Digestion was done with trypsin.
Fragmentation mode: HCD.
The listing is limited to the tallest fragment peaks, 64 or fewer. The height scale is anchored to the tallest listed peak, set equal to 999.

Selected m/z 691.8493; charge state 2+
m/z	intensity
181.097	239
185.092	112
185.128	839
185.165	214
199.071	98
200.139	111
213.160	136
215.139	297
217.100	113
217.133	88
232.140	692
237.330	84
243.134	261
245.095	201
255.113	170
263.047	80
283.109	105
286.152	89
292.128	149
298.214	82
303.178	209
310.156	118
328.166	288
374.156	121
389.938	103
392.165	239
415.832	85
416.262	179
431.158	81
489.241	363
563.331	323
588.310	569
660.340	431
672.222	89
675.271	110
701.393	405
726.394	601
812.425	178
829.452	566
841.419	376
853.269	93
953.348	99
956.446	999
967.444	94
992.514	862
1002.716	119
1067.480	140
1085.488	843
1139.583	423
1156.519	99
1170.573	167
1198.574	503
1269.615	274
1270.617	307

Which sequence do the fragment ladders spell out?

With a charge of 2+, the precursor at m/z 691.8493 amounts to 1381.684 Da as a neutral molecule.

y series from the C-terminal end, starting value H2O + H+ (19.018):
y2 303.178: +284.160 = perhaps Q + R (order unknown)
y3 416.262: +113.084 = L/I
y4 563.331: +147.069 = F
y5 726.394: +163.063 = Y
y6 841.419: +115.025 = D
y7 956.446: +115.027 = D
y8 1085.488: +129.042 = E
y9 1198.574: +113.086 = L/I
y10 1269.615: +71.041 = A
Difference between MH+ and the last y ion: 113.08 = L/I

Reading the b ions from the N-terminus, with a proton (1.007) as the start:
b2 185.128: +184.121 = perhaps A + L/I (order unknown)
b3 298.214: +113.086 = L/I
b(n) 967.444: +669.230 = an open gap
From: last b ion; to: whole peptide (MH+ - H2O); difference: 397.24 = an open gap

The steps fix LALEDDYFL(284.160 Da), where a mass stands for residues that they leave open. Each L may be isoleucine.

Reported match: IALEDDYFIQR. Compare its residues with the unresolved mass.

QR accounts for the 284.160 gap (calc. 284.160).
Total: 1381.688 Da calculated, 1381.684 Da from the precursor.

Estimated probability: 0.99
Labelled peaks: 185.13 b2; 286.15 y2-NH3; 298.21 b3; 303.18 y2; 416.26 y3; 563.33 y4; 726.39 y5; 841.42 y6; 956.45 y7; 967.44 b8; 1067.48 y8-H2O; 1085.49 y8; 1198.57 y9; 1269.62 y10; 1270.62 y10 M+1
Likely interfering peptide: M[Oxidation]PFYQIVAADGR [z=2] - 232.14 y2; 245.10 b2; 392.17 b3; 489.24 y5; 588.31 y6; 701.39 y7; 829.45 y8; 992.51 y9; 1139.58 y10